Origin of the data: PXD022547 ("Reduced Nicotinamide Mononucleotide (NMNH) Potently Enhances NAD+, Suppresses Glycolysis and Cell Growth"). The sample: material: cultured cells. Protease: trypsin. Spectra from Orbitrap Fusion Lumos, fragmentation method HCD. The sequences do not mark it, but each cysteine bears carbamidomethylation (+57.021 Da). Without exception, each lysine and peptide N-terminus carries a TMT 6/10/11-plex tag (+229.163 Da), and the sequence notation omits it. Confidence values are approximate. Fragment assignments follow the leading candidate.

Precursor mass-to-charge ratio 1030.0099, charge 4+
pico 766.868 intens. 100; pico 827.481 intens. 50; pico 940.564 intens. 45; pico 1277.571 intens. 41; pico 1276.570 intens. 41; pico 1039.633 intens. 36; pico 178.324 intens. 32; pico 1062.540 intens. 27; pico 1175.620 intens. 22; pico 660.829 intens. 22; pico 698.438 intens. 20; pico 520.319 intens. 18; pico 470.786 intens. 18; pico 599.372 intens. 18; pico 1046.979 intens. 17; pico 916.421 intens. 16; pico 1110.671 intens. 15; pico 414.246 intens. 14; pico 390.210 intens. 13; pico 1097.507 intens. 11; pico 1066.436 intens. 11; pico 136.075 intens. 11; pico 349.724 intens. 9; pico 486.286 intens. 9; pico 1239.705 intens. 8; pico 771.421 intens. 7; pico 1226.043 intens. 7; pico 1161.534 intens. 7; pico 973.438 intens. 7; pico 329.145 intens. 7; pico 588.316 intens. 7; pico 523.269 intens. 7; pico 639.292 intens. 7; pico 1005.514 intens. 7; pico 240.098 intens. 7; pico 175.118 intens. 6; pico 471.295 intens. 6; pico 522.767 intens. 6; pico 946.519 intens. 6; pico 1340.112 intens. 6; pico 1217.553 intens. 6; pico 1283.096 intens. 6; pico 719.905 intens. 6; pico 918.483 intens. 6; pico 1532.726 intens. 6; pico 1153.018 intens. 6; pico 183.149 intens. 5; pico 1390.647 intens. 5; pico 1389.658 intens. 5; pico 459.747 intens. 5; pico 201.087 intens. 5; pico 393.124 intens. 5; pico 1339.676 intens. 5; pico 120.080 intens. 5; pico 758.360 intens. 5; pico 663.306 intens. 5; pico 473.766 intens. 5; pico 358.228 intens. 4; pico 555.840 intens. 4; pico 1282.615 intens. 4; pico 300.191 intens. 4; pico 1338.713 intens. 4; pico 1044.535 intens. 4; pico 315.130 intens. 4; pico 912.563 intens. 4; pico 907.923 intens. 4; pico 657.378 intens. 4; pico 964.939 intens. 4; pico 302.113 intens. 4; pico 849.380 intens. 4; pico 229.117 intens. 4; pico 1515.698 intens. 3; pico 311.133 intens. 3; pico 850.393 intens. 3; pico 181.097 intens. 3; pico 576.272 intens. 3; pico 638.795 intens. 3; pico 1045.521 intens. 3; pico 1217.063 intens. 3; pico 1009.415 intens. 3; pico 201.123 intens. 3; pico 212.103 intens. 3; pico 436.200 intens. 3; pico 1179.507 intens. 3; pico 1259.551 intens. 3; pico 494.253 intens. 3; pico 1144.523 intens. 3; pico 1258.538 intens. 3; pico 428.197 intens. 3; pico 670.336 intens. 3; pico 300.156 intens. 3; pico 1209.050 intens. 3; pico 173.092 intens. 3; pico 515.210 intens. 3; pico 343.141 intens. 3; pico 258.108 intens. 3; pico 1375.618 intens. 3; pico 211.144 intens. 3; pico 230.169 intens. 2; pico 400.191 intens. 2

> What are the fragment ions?
175.118 (y1), 436.200 (y3), 946.519 (y7), 473.766 (y7^2), 660.829 (y10^2), 1532.726 (y12), 766.868 (y12^2), 916.421 (y15^2), 973.438 (y16^2), 1046.979 (y17^2), 1097.507 (y18^2), 1161.534 (y19^2), 1226.043 (y20^2), 1340.112 (y22^2), 1375.618 (y23^2), 358.228 (b1), 486.286 (b2), 599.372 (b3), 698.438 (b4), 827.481 (b5), 940.564 (b6), 1039.633 (b7), 1110.671 (b8), 1239.705 (b9), 1044.535 (y8-NH3), 522.767 (y8-NH3^2), 1515.698 (y12-NH3), 758.360 (y12-NH3^2), 907.923 (y15-NH3^2), 964.939 (y16-NH3^2), 1153.018 (y19-NH3^2), 1217.063 (y20-H2O^2), 1217.553 (y20-NH3^2), 173.092 (int. AE-CO), 201.087 (int. AE), 201.123 (int. VE-CO), 212.103 (int. NP), 229.117 (int. VE), 240.098 (int. EQ-H2O), 258.108 (int. EQ), 300.156 (int. VAE), 311.133 (int. AEQ-H2O), 315.130 (int. QAD), 329.145 (int. AEQ), 120.080 (imm(F)), 230.169 (intact tag), 523.269 (y8-NH3^2 iso1)

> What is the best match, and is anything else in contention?
QQLVELVAEQADLEQTFNPSDPDCVDRLLQCTR [very strong]
Looks chimeric with: QLGENFSGIYCSLLPLGCWSADSQR, 3+, precursor 1029.84. Ions: 390.210 (y3), 576.272 (y5), 657.378 (b4), 663.306 (y6), 771.421 (b5), 849.380 (y7), 918.483 (b6), 1005.514 (b7), 1009.415 (y8), 1062.540 (b8), 1066.436 (y9), 1175.620 (b9), 1276.570 (y11), 1389.658 (y12)